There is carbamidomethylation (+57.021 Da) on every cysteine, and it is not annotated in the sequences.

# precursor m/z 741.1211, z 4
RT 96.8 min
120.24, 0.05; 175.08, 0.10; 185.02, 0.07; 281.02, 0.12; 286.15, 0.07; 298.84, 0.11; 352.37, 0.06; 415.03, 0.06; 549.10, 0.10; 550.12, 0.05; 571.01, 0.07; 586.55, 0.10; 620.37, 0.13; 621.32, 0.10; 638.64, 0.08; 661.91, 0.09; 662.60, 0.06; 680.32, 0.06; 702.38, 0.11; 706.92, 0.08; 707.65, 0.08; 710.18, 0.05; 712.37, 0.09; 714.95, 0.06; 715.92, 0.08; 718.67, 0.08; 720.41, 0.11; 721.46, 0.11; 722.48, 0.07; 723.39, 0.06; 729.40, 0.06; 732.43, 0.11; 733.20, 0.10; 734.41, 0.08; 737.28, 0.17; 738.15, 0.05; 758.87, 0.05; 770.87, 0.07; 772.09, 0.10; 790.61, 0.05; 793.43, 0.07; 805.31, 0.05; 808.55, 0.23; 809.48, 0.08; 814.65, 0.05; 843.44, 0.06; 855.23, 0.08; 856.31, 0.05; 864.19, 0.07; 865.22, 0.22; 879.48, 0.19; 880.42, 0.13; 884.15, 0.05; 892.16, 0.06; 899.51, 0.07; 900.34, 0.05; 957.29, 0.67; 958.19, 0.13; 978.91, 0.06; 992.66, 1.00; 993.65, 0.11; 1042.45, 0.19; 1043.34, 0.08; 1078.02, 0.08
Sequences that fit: {"LAVDGDGDGRRDVVDSVADAVASTANFLR": "very strong"}
Monoisotopic mass: 2960.4588 Da | Bonds covered: 10 of 28 | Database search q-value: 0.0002
Annotation:
120.24, 0.05 "immonium F"; 175.08, 0.10 "y1"; 185.02, 0.07 "b2"; 281.02, 0.12 "none"; 286.15, 0.07 "none"; 298.84, 0.11 "none"; 352.37, 0.06 "none"; 415.03, 0.06 "none"; 549.10, 0.10 "none"; 550.12, 0.05 "none"; 571.01, 0.07 "none"; 586.55, 0.10 "none"; 620.37, 0.13 "y5"; 621.32, 0.10 "none"; 638.64, 0.08 "b19(3+)"; 661.91, 0.09 "none"; 662.60, 0.06 "none"; 680.32, 0.06 "none"; 702.38, 0.11 "y14-18(2+)"; 706.92, 0.08 "none"; 707.65, 0.08 "none"; 710.18, 0.05 "none"; 712.37, 0.09 "none"; 714.95, 0.06 "none"; 715.92, 0.08 "none"; 718.67, 0.08 "b22(3+)"; 720.41, 0.11 "none"; 721.46, 0.11 "y6"; 722.48, 0.07 "y6 13C"; 723.39, 0.06 "none"; 729.40, 0.06 "none"; 732.43, 0.11 "none"; 733.20, 0.10 "none"; 734.41, 0.08 "none"; 737.28, 0.17 "none"; 738.15, 0.05 "none"; 758.87, 0.05 "none"; 770.87, 0.07 "b15(2+)"; 772.09, 0.10 "none"; 790.61, 0.05 "none"; 793.43, 0.07 "none"; 805.31, 0.05 "none"; 808.55, 0.23 "y7"; 809.48, 0.08 "none"; 814.65, 0.05 "none"; 843.44, 0.06 "none"; 855.23, 0.08 "none"; 856.31, 0.05 "none"; 864.19, 0.07 "none"; 865.22, 0.22 "none"; 879.48, 0.19 "y8"; 880.42, 0.13 "y8 13C"; 884.15, 0.05 "none"; 892.16, 0.06 "none"; 899.51, 0.07 "b18(2+)"; 900.34, 0.05 "none"; 957.29, 0.67 "b19(2+)"; 958.19, 0.13 "none"; 978.91, 0.06 "none"; 992.66, 1.00 "b20(2+)"; 993.65, 0.11 "none"; 1042.45, 0.19 "b21(2+)"; 1043.34, 0.08 "none"; 1078.02, 0.08 "none"

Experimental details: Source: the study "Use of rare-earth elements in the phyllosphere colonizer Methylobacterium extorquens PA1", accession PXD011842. Organism(s): Methylorubrum extorquens PA1. Recorded for this sample: strain: PA1; material: bacterial cells; setting: in planta (Arabidopsis thaliana phyllosphere). The peptides come from proteins digested with trypsin. The instrument was Orbitrap Fusion, and the fragmentation method was HCD. Expect fragment mass errors of up to 0.5 m/z.